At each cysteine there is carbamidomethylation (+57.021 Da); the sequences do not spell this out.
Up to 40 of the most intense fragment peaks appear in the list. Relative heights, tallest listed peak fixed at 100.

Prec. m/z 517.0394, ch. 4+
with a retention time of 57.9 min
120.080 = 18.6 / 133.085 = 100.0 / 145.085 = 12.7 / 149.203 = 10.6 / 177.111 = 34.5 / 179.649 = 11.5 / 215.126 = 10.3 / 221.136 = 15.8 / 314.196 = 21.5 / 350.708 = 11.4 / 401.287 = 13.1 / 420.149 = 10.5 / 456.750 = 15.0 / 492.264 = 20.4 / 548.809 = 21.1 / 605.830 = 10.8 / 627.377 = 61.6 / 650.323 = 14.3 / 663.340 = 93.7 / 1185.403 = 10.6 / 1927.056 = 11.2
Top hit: RREEIIDALNDLPELIR
Assignment confidence: fairly high, 90%
Modified residues: none
Chemical formula: C89H153N27O29
Calculated mass: 2064.1328 Da
Explained intensity: 49%
Bonds covered: 7 of 16
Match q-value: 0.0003
Protein match: glutamine--fructose-6-phosphate transaminase (isomerizing) (gfat-1, Q19130)
Residues: 545-561
Observed mass: 2064.128 Da
Stretches of unproven order: R1-D7, P13-E14, L15-R17
Labelled peaks:
401.287: y3
627.377: y5
314.196: y5++
456.750: b7++
492.264: b8++
548.809: b9++
605.830: b10++
663.340: b11++

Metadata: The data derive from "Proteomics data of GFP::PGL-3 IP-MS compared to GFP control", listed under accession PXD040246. Species sampled: Caenorhabditis elegans. Embryo extracts incubated with GFP-Trap beads, washed, boiled in SDS buffer, SDS-PAGE and in-gel digestion; nanoLC (C18, 73-min gradient) on Orbitrap Exploris 480 with FAIMS Pro (CV -45/-65), DDA, label-free quantification. The sample: material: embryos; treatment: heat stress (26 °C); extract: GFP-Trap immunoprecipitation. Digestion protease: trypsin. Tandem mass spectra were obtained on Orbitrap Exploris 480 by means of HCD fragmentation.